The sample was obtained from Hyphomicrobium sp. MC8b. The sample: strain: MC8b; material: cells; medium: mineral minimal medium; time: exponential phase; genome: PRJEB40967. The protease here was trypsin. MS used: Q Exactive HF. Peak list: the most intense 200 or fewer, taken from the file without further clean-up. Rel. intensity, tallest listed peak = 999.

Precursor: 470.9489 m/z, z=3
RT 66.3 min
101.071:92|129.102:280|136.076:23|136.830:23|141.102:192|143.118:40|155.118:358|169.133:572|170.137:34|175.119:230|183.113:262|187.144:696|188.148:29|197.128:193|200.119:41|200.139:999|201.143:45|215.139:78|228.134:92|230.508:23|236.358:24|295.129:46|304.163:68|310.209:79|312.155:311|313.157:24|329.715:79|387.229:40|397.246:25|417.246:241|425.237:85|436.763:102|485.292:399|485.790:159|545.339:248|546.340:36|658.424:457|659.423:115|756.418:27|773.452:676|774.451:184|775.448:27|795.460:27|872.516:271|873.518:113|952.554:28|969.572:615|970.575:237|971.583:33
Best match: NITLPVDLKLER (prob. 65%); else NLTLPVDLKLER (prob. 30%)
Neutral mass: 1409.825 Da
Peaks accounted for (best match):
a(2)	200.139
int IT-28	187.144
y(6)	773.452
y(8)	969.572
int PV-28	169.133
y(5)	658.424
y(8)(2+)	485.292
b(3)-17	312.155
y(7)	872.516
y(4)	545.339
y(3)	417.246
y(8) isotope	970.575
y(1)	175.119
int PV	197.128
y(6) isotope	774.451
y(8)(2+) isotope	485.790
y(5) isotope	659.423
y(7) isotope	873.518
y(7)(2+)	436.763
b(2)	228.134
b(4)-17	425.237
y(5)(2+)	329.715
int LPV	310.209
int IT	215.139
y(2)	304.163
a(2) isotope	201.143
y(3)-18(2+)	200.119
y(6)(2+)	387.229
y(4) isotope	546.340
int PV-28 isotope	170.137
y(8) 2nd isotope	971.583
int IT-28 isotope	188.148
y(8)-17	952.554
y(6)-17	756.418
y(6) 2nd isotope	775.448
b(3)-17 isotope	313.157